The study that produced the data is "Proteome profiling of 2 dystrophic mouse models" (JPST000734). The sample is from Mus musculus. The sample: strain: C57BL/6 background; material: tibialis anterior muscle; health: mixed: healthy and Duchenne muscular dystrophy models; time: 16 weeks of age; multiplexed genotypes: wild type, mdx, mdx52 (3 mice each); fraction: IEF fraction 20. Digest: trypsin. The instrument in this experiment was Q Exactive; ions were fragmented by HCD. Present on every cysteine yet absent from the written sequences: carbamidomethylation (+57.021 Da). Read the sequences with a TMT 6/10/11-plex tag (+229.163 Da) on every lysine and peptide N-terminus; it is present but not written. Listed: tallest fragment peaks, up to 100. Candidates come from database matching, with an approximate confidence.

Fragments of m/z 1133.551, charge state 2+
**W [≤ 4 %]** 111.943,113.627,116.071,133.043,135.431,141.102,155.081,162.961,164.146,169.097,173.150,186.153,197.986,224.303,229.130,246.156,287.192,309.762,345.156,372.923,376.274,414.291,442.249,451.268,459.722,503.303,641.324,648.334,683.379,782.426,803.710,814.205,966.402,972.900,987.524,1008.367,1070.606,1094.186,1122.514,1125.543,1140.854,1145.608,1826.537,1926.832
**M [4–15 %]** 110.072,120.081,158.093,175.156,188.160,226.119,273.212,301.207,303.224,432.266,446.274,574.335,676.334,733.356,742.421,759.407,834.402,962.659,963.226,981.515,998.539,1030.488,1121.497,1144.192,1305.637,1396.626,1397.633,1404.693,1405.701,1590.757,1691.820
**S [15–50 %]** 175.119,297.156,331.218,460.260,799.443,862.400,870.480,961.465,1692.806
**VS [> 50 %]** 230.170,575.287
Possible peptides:
1) TEDTGEVCFQAGPAQSLAR (confidence 99%)
Modifications: only the fixed ones
Share of listed intensity explained: 71%
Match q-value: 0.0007
Fragment ions: 120.081 immonium F | 133.043 immonium C(cam) | 141.102 internal PA-CO | 155.081 internal GP | 158.093 y1-NH3 | 169.097 internal PA | 175.119 y1 | 226.119 internal AGP | 229.130 y2-NH3 | 230.170 cleaved tag | 246.156 y2 | 297.156 internal PAQ | 303.224 a1 | 331.218 b1 | 432.266 a2 | 442.249 b2-H2O | 446.274 y4 | 460.260 b2 | 574.335 y5 | 575.287 b3 | 676.334 b4 | 733.356 b5 | 742.421 y7 | 799.443 y8 | 834.402 a6 | 862.400 b6 | 870.480 y9 | 961.465 b7 | 981.515 y10-NH3 | 998.539 y10 | 1121.497 b8 | 1145.608 y11 | 1305.637 y12 | 1396.626 b10 | 1397.633 b10 isotope | 1590.757 y15 | 1691.820 y16